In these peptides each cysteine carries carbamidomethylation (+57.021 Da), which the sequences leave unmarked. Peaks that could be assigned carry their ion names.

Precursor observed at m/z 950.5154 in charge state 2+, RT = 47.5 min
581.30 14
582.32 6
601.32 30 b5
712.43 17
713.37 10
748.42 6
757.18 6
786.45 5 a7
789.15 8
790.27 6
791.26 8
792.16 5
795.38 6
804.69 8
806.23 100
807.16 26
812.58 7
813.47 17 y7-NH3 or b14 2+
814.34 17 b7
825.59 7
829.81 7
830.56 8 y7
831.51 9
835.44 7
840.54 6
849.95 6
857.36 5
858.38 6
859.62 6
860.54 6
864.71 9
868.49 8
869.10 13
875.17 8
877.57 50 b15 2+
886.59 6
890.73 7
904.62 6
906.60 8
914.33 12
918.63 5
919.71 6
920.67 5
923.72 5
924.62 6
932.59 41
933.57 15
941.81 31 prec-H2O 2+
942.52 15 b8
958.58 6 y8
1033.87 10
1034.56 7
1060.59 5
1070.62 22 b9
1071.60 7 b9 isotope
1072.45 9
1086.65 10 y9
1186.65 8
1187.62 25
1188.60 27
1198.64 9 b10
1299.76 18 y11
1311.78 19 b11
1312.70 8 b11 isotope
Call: RSEIDNVKKQISNLQQ
Estimated confidence: very high
Elemental formula: C79H138N26O28
Calculated mass: 1899.0174 Da
Error: -0.6 ppm
Intensity explained: 33%
Bond coverage: 7 of 15
Protein: Keratin, type II cytoskeletal 1 (KRT1, P04264)
Protein's organism: Homo sapiens
Order taken from the database: R1-D5, N6-V7, S12-Q15

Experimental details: Organism: Homo sapiens. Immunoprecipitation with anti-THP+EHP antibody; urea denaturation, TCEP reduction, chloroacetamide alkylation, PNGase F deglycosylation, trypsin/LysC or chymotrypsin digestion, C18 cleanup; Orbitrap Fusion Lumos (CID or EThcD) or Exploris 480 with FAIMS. Sample conditions: method: Orbitrap Fusion Lumos, chymotrypsin digest, CID. Proteins were digested with chymotrypsin. Ion dissociation was performed by CID. Low-resolution MS/MS; allow 0.5 m/z on fragment masses.